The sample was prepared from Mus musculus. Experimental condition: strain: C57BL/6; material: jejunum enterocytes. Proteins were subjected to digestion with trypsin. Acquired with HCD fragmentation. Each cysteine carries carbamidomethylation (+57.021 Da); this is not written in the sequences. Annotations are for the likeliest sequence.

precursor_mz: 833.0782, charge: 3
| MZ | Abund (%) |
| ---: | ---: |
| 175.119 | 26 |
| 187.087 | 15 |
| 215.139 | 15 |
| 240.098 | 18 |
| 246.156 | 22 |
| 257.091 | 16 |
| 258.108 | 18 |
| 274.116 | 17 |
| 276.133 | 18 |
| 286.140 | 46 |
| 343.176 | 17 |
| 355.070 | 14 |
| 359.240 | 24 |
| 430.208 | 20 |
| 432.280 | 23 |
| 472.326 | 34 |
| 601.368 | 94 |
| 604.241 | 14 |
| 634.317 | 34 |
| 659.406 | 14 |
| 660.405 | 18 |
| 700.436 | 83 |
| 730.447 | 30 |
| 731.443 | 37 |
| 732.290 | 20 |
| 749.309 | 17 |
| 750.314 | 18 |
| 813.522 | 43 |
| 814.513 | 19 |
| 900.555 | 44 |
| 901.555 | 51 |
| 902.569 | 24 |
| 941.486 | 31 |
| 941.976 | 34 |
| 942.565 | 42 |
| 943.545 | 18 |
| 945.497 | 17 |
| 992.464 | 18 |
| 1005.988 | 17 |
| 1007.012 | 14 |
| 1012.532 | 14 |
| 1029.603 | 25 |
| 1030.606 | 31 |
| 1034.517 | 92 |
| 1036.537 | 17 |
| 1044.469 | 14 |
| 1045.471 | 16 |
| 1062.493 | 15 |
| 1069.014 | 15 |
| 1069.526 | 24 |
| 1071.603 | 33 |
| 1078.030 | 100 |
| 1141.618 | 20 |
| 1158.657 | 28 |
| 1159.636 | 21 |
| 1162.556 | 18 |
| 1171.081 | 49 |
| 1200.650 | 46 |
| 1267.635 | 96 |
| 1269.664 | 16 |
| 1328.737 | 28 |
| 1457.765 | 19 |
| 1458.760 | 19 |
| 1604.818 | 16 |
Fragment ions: 175.119 = y1 +R, 246.156 = y2 +A, 359.240 = y3 +L, 472.326 = y4 +L, 601.368 = y5 +E, 700.436 = y6 +V, 813.522 = y7 +L, 942.565 = y8 +E, 1071.603 = y9 +E, 1200.650 = y10 +E, 1328.737 = y11 +K, 941.486 = y15^2+, 1034.517 = y17^2+ +GE, 1078.030 = y18^2+ +S, 1171.081 = y19^2+ +W, 343.176 = b3 +GVW, 430.208 = b4 +S, 1069.014 = y18-H2O^2+, 1069.526 = y18-NH3^2+, 1162.556 = y19-NH3^2+
Rank 1: GVWSGEYNFEKEEELVELLAR (prob. 99%)
PTMs: none | Error: -1.8 ppm | Matched intensity: 45% | Backbone bonds with an ion: 15 of 20 | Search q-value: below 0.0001 | Protein match: Unconventional myosin-VIIb (Myo7b, Q99MZ6) | Residues: 1310-1330 | Order not shown by the fragments: G1-V2, G5-E6, Y7-E10